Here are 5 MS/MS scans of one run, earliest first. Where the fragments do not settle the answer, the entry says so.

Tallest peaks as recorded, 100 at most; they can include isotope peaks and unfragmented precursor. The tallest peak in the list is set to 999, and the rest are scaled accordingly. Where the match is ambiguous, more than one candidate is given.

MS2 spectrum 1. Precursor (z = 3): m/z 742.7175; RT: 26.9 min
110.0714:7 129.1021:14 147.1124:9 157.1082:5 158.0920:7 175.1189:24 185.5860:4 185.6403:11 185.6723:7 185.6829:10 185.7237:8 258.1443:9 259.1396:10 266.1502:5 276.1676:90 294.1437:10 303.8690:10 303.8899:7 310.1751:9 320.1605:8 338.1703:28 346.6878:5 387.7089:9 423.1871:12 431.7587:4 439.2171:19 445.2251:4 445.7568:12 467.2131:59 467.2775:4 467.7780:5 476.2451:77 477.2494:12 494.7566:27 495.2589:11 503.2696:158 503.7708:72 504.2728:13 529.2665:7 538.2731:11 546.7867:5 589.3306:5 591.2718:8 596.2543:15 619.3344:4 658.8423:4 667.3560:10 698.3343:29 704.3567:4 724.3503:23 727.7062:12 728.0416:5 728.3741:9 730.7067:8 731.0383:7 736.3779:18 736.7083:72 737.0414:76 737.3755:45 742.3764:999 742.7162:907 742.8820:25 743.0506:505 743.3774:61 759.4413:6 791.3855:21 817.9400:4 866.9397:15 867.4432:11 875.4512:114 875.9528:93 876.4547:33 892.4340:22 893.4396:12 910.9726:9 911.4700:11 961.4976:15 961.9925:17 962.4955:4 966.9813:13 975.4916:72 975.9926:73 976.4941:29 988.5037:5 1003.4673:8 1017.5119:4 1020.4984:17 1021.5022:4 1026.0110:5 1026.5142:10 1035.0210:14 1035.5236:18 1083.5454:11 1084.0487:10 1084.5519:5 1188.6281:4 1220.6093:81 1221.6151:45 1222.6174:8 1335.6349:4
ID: RNHQRVVDSLQTSLDAETR isolated at M+1
Match confidence: high
Elemental formula: C90H153N33O33; Monoisotopic mass: 2224.1309 Da; Explained intensity: 34%; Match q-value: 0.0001; Protein: Myosin-6 (MYH6, P13533); Observed mass: 2225.131 Da (M+1 peak); Residues whose order the peaks leave open: N2-R5
Matched peaks: 503.2696 = b8++ | 875.4512 = b15++ | 875.9528 = b15++ M+1 | 276.1676 = y2 | 1220.6093 = y11 | 476.2451 = y4 | 737.0414 = precursor-NH3+++ M+1 | 975.9926 = b17++ M+1 | 975.4916 = b17++ | 503.7708 = b8++ M+1 | 736.7083 = precursor-NH3+++ | 1221.6151 = y11 M+1 | 737.3755 = precursor-NH3+++ M+2 | 876.4547 = b15++ M+2 | 976.4941 = b17++ M+2 | 494.7566 = b8-NH3++ | 175.1189 = y1 | 892.4340 = y8 | 791.3855 = y7 | 736.3779 = precursor-H2O+++ | 1035.5236 = y18++ M+1 | 1020.4984 = y9 | 866.9397 = b15-NH3++ | 1035.0210 = y18++ | 504.2728 = b8++ M+2 | 966.9813 = b17-NH3++ | 477.2494 = y4 M+1 | 445.7568 = b7++ | 893.4396 = y8 M+1 | 538.2731 = b9-NH3++ | 495.2589 = b8-NH3++ M+1 | 867.4432 = b15-NH3++ M+1 | 911.4700 = b16++ M+1 | 667.3560 = b11++ | 1026.5142 = y18-NH3++ | 259.1396 = y2-NH3 | 910.9726 = b16++ | 387.7089 = b6-NH3++ | 1003.4673 = y9-NH3 | 1222.6174 = y11 M+2 | 591.2718 = y5 | 158.0920 = y1-NH3 | 110.0714 = Imm-H | 346.6878 = b5++ | 546.7867 = b9++ | 988.5037 = b8-NH3 | 157.1082 = y1-H2O | 1026.0110 = b18++ | 817.9400 = b14++ | 1335.6349 = y12 | 1188.6281 = b10-NH3 | 658.8423 = b11-NH3++ | 704.3567 = y6 | 1021.5022 = y9 M+1

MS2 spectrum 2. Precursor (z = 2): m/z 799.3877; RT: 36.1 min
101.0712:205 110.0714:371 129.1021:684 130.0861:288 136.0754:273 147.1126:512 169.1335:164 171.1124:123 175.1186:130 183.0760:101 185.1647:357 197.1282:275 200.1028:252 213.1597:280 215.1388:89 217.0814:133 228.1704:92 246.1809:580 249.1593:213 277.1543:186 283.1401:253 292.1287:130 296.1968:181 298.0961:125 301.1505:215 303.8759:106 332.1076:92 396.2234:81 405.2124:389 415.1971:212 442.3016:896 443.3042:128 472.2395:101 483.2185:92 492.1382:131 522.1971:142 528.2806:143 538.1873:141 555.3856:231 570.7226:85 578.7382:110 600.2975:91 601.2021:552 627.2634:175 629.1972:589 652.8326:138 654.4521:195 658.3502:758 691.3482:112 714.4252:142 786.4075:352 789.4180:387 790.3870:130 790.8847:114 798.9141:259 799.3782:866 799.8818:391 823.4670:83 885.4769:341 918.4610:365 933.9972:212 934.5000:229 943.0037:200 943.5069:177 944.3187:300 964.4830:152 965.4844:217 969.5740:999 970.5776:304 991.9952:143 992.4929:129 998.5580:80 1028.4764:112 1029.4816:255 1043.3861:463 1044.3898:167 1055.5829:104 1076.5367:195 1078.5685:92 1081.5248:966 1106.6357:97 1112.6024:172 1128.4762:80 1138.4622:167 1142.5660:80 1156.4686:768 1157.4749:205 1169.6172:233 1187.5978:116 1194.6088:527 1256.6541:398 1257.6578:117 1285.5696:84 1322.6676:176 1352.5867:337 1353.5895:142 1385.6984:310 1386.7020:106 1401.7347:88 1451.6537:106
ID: TDDC[Carbamidomethyl]HPW[Dioxidation]VLPVVK
Match confidence: fairly high
Elemental formula: C71H108N18O22S; Monoisotopic mass: 1596.7606 Da; Explained intensity: 43%; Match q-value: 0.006; Protein: Aspartate aminotransferase, cytoplasmic (GOT1, P17174); Observed mass: 1596.761 Da; Residues whose order the peaks leave open: T1-D2, P6-W7
Matched peaks: 969.5740 = y8 | 442.3016 = y4 | 1156.4686 = b9 | 129.1021 = y1-H2O | 629.1972 = b5 | 246.1809 = y2 | 601.2021 = a5 | 147.1126 = y1 | 1043.3861 = b8 | 110.0714 = Imm-H | 1352.5867 = b11 | 970.5776 = y8 M+1 | 944.3187 = b7 | 130.0861 = y1-NH3 | 555.3856 = y5 | 415.1971 = int. PW[Dioxidation]V | 1157.4749 = b9 M+1 | 654.4521 = y6 | 296.1968 = int. PVV | 627.2634 = b10++ | 1138.4622 = b9-H2O | 1044.3898 = b8 M+1 | 528.2806 = int. PW[Dioxidation]VL | 522.1971 = b8++ | 1353.5895 = b11 M+1 | 217.0814 = b2 | 492.1382 = b4 | 790.3870 = precursor-H2O++ | 443.3042 = y4 M+1 | 790.8847 = precursor-H2O++ M+1 | 691.3482 = y11++ | 578.7382 = b9++ | 1451.6537 = b12 | 1106.6357 = y9 | 332.1076 = b3 | 228.1704 = y2-H2O | 1128.4762 = a9

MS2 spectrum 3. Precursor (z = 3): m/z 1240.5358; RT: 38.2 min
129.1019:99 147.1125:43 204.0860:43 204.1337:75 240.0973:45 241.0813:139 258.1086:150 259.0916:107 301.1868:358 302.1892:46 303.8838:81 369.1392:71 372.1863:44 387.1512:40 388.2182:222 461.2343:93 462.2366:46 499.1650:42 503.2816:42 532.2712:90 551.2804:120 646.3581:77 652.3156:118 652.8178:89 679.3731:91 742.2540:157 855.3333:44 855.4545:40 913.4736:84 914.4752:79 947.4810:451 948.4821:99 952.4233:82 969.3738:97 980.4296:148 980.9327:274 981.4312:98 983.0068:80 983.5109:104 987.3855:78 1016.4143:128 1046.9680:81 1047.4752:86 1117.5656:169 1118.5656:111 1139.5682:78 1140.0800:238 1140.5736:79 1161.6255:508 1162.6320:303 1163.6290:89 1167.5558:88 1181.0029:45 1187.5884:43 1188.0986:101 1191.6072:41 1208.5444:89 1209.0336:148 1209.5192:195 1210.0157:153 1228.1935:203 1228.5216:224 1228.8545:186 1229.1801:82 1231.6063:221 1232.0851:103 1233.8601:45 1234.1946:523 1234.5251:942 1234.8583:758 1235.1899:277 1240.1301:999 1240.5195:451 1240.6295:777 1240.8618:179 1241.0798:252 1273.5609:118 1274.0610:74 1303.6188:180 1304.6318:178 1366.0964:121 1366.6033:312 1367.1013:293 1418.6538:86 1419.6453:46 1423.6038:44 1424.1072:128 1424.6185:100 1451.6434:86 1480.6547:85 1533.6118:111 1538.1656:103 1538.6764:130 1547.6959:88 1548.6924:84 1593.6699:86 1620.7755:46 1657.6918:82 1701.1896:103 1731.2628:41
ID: QEEEQDLDGEKGPSSEGPEEEDGEGFSFKYSPGK isolated at M+2
Match confidence: high
Elemental formula: C157H229N39O66; Monoisotopic mass: 3716.5762 Da; Explained intensity: 47%; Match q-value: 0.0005; Protein: Matrix-remodeling-associated protein 7 (MXRA7, P84157); Observed mass: 3718.586 Da (M+2 peak); Residues whose order the peaks leave open: Q1-E2, E4-L7, G9-E16, G17-E20, G23-E24, G25-F26, S27-F28
Matched peaks: 1234.5251 = precursor-NH3+++ M+1 | 1234.8583 = precursor-NH3+++ M+2 | 1234.1946 = precursor-NH3+++ | 301.1868 = y3 | 1366.6033 = y26++ M+1 | 1367.1013 = y26++ M+2 | 1235.1899 = precursor-NH3+++ M+3 | 980.9327 = y18++ M+1 | 388.2182 = y4 | 1303.6188 = y12 | 1304.6318 = y12 M+1 | 1117.5656 = y10 | 742.2540 = b6-NH3 | 258.1086 = b2 | 980.4296 = y18++ | 241.0813 = b2-NH3 | 1424.1072 = y27++ M+1 | 1366.0964 = y26++ | 551.2804 = y5 | 652.3156 = y12++ | 1118.5656 = y10 M+1 | 259.0916 = int. EE | 1424.6185 = y27++ M+2 | 129.1019 = y1-H2O | 981.4312 = y18++ M+2 | 969.3738 = b8-H2O | 679.3731 = y6 | 652.8178 = y12++ M+1 | 1547.6959 = y14 | 1418.6538 = y13 | 913.4736 = y8 | 1548.6924 = y14 M+1 | 1657.6918 = y31-NH3++ | 914.4752 = y8 M+1 | 987.3855 = b8 | 204.1337 = y2 | 369.1392 = b3-H2O | 302.1892 = y3 M+1 | 1419.6453 = y13 M+1 | 1233.8601 = precursor-H2O+++ | 240.0973 = b2-H2O | 855.3333 = b7-NH3 | 1423.6038 = y27++ | 372.1863 = int. GEKG | 147.1125 = y1 | 499.1650 = b4-NH3 | 387.1512 = b3

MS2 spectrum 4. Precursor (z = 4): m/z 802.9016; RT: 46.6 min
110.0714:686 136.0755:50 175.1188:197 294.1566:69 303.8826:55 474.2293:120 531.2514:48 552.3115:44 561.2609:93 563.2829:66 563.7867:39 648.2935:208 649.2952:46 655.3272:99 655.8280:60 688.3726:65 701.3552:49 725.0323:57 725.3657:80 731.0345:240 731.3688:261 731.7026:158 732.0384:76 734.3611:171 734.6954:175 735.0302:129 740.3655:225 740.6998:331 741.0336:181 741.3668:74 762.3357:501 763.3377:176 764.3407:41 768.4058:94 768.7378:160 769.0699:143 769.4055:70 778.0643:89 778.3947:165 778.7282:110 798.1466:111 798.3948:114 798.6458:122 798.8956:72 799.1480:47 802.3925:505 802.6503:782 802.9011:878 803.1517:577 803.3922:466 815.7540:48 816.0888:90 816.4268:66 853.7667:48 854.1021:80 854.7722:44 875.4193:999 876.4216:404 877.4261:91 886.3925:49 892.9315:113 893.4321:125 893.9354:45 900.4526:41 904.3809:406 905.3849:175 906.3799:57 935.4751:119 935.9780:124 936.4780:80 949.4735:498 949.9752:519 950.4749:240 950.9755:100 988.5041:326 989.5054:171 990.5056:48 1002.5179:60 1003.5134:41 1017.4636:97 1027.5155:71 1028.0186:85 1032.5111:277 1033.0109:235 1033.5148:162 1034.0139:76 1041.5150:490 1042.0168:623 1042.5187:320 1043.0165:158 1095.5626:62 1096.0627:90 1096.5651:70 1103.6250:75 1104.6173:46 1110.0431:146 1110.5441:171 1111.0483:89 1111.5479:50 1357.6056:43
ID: AREEAMTDLPAGDRLTGIPSHILNSSPSDR isolated at M+2
Match confidence: high
Elemental formula: C133H220N42O48S; Monoisotopic mass: 3205.5786 Da; Explained intensity: 68%; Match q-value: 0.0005; Protein: Death domain-containing protein CRADD (CRADD, P78560); Observed mass: 3207.577 Da (M+2 peak); Residues whose order the peaks leave open: A1-D8, P10-D13, R14-G17, P19-S20, P27-D29
Matched peaks: 875.4193 = y8 | 110.0714 = Imm-H | 1042.0168 = b20++ M+1 | 949.9752 = b18++ M+1 | 762.3357 = y7 | 949.4735 = b18++ | 1041.5150 = b20++ | 904.3809 = b8 | 876.4216 = y8 M+1 | 740.6998 = b21+++ M+1 | 988.5041 = y9 | 1042.5187 = b20++ M+2 | 1032.5111 = b20-H2O++ | 950.4749 = b18++ M+2 | 1033.0109 = b20-H2O++ M+1 | 740.3655 = b21+++ | 648.2935 = y6 | 175.1188 = y1 | 741.0336 = b21+++ M+2 | 763.3377 = y7 M+1 | 905.3849 = b8 M+1 | 1110.5441 = b21++ M+1 | 989.5054 = y9 M+1 | 778.3947 = b22+++ M+1 | 1033.5148 = b20-H2O++ M+2 | 768.7378 = y22+++ M+1 | 1043.0165 = b20++ M+3 | 1110.0431 = b21++ | 769.0699 = y22+++ M+2 | 893.4321 = b17++ M+1 | 798.6458 = precursor-NH3++++ M+2 | 474.2293 = y4 | 798.3948 = precursor-NH3++++ M+1 | 892.9315 = b17++ | 798.1466 = precursor-NH3++++ | 778.7282 = b22+++ M+2 | 950.9755 = b18++ M+3 | 655.3272 = y12++ | 1017.4636 = b9 | 768.4058 = y22+++ | 561.2609 = y5 | 877.4261 = y8 M+2 | 816.0888 = b23+++ M+1 | 1096.0627 = y21++ M+1 | 778.0643 = b22+++ | 1111.0483 = b21++ M+2 | 854.1021 = b24+++ M+1 | 1034.0139 = b20-H2O++ M+3 | 741.3668 = b21+++ M+3 | 798.8956 = precursor-NH3++++ M+3 | 1096.5651 = y21++ M+2 | 769.4055 = y22+++ M+3 | 816.4268 = b23+++ M+2 | 563.2829 = y10++ | 1095.5626 = y21++ | 1002.5179 = y19-H2O++ | 655.8280 = y12++ M+1 | 1111.5479 = b21++ M+3 | 990.5056 = y9 M+2 | 815.7540 = b23+++ | 853.7667 = b24+++ | 649.2952 = y6 M+1 | 893.9354 = b17++ M+2 | 1357.6056 = b13 | 764.3407 = y7 M+2 | 563.7867 = y10++ M+1

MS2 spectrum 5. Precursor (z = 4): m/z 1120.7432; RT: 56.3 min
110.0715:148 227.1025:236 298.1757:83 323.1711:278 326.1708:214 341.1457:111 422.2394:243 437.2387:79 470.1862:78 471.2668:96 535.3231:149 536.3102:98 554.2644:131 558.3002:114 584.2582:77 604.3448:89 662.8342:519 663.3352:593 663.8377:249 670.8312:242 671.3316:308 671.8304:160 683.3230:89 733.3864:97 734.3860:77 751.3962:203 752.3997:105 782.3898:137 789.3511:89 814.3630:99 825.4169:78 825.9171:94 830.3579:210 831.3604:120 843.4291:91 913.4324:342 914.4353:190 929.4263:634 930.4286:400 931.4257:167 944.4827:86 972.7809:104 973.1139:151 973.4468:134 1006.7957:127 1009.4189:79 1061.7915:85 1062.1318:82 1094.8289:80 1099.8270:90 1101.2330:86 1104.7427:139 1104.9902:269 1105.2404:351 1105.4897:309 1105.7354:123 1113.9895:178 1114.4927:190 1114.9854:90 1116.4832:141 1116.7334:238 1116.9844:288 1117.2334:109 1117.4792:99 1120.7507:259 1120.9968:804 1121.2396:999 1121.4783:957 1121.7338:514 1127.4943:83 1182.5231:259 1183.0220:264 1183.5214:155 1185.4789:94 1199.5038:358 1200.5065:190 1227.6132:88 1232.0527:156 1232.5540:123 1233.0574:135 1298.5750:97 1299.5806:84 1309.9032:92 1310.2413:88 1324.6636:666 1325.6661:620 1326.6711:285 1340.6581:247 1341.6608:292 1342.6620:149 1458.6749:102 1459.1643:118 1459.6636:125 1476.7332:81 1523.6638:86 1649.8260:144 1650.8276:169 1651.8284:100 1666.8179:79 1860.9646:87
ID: NQN[Deamidated]VHM[Oxidation]ESEVYDTPENIVHGSGSQLFDHVAEC[Carbamidomethyl]LGDFMEK
Match confidence: very low
Other candidates: NQ[Deamidated]NVHM[Oxidation]ESEVYDTPENIVHGSGSQLFDHVAEC[Carbamidomethyl]LGDFMEK, very low; N[Deamidated]QNVHM[Oxidation]ESEVYDTPENIVHGSGSQLFDHVAEC[Carbamidomethyl]LGDFMEK, very low
Protein: Hexokinase-1 (HK1, P19367); Observed mass: 4478.944 Da
Matched peaks, assuming the first: 1121.4783 = b10-CH4SO | 1199.5038 = y10 | 1105.4897 = y20-H2O++ M+1 | 1116.9844 = precursor-NH3++++ M+2 | 1104.9902 = y20-H2O++ | 1183.0220 = y21++ M+1 | 1182.5231 = y21++ | 1116.7334 = precursor-NH3++++ M+1 | 1114.4927 = y20++ M+1 | 1200.5065 = y10 M+1 | 1113.9895 = y20++ | 1232.0527 = y22++ | 1183.5214 = y21++ M+2 | 973.1139 = y26+++ M+1 | 110.0715 = Imm-H | 1116.4832 = precursor-NH3++++ | 1104.7427 = precursor-CH4SO++++ | 1233.0574 = y22++ M+2 | 973.4468 = y26+++ M+2 | 554.2644 = y4 | 1459.6636 = y26++ M+2 | 1232.5540 = y22++ M+1 | 1459.1643 = y26++ M+1 | 341.1457 = int. PEN | 1117.2334 = precursor-NH3++++ M+3 | 972.7809 = y26+++ | 1458.6749 = y26++ | 1298.5750 = y11 | 1185.4789 = b10 | 1114.9854 = y20++ M+2 | 1299.5806 = y11 M+1 | 1127.4943 = b19++ | 1009.4189 = b17++ | 470.1862 = b8-H2O++

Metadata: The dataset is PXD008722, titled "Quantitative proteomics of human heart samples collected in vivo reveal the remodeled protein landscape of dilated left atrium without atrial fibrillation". Sample species: Homo sapiens. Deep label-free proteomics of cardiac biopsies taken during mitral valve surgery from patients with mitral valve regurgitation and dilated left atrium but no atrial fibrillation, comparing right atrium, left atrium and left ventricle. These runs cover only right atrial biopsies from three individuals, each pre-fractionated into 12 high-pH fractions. Recorded for this sample: material: right atrium biopsy; clinical group: mitral valve regurgitation; fraction: 10. Proteins were subjected to digestion with trypsin. Acquisition: HCD on Q Exactive.